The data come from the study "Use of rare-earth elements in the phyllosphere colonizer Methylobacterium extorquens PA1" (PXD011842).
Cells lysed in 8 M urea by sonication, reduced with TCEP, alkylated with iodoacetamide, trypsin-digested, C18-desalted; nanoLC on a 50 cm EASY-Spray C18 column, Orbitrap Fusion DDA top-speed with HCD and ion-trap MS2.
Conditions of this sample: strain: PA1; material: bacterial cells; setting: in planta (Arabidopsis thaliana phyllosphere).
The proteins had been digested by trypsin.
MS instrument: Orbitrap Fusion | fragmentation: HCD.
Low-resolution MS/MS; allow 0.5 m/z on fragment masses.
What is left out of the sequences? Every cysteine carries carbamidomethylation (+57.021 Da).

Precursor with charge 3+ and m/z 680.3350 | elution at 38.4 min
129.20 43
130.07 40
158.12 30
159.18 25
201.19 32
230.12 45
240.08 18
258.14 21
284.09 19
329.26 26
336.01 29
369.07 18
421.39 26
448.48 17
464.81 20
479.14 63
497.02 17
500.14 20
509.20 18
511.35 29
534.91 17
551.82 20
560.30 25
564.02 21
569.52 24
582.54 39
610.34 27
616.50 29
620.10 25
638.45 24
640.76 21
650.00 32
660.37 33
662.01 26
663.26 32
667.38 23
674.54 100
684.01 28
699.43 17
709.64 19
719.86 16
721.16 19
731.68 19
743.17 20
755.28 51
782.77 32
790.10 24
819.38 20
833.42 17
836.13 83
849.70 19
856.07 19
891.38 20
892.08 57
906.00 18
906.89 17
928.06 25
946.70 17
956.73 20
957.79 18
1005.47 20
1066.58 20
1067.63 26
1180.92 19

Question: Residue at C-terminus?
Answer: Lysine, symbol K.

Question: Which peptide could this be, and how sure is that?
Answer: WAAEQKPGQSPQWNFHK, 0.99

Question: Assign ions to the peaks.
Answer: y2 +HK (284.09); y11++ (663.26); y14++ +EQK (856.07); y15++ +A (891.38); b2 +WA (258.14); b3 +A (329.26); y1-H2O (129.20); b2-H2O (240.08); a2 (230.12); parent-H2O+++ (674.54)